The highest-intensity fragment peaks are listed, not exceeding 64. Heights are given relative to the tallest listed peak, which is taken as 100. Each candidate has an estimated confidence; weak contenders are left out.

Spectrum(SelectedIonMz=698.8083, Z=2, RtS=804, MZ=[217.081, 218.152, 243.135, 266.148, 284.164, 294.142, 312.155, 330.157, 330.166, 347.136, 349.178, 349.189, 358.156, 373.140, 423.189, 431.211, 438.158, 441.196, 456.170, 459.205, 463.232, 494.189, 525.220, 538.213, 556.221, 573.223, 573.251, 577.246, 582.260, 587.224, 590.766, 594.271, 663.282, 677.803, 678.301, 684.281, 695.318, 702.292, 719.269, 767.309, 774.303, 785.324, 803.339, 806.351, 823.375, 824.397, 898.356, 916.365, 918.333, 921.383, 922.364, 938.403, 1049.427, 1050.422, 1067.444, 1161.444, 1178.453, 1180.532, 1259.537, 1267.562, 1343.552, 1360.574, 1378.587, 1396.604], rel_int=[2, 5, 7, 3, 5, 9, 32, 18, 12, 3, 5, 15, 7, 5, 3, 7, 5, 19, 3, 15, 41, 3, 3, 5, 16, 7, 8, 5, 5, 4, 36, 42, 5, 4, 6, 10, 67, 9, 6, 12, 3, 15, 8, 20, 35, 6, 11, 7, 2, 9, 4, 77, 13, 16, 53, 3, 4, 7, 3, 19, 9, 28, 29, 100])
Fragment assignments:
218.152 y(2)
349.189 y(3)
463.232 y(4)
594.271 y(5)
695.318 y(6)
823.375 y(7)
938.403 y(8)
1067.444 y(9)
1180.532 y(10)
590.766 y(10)++
1267.562 y(11)
217.081 b(2)
330.166 b(3)
459.205 b(4)
702.292 b(6)
803.339 b(7)
577.246 y(5)-NH3
806.351 y(7)-NH3
921.383 y(8)-NH3
1049.427 y(9)-H2O
1050.422 y(9)-NH3
525.220 y(9)-H2O++
582.260 y(10)-NH3++
312.155 b(3)-H2O
441.196 b(4)-H2O
556.221 b(5)-H2O
684.281 b(6)-H2O
785.324 b(7)-H2O
916.365 b(8)-H2O
1161.444 b(10)-H2O
431.211 a(4)
1396.604 prec
243.135 internal LE
347.136 internal TMN
Peptide: ESLEDQTMNMAK
Match probability: 99%
Mods: none
Elemental formula: C55H93N15O23S2
Calculated monoisotopic mass: 1395.6010 Da
Error: +0.7 ppm
Share of listed intensity explained: 77%
Bond coverage: 10 of 11
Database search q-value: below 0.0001
Observed mass: 1395.602 Da
Order taken from the database: A11-K12

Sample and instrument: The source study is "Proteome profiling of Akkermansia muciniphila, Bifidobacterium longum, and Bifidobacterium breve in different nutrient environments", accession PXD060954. Sample species: Akkermansia muciniphila ATCC BAA-835. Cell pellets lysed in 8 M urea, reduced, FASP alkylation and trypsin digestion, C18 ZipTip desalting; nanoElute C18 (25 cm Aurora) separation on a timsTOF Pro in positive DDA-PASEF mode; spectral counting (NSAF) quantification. Conditions of this sample: strain: ATCC BAA-835; treatment: monoculture; medium: BHI base medium; material: cell pellet; time: 24 h. Proteins were proteolysed with trypsin. Source instrument: timsTOF Pro.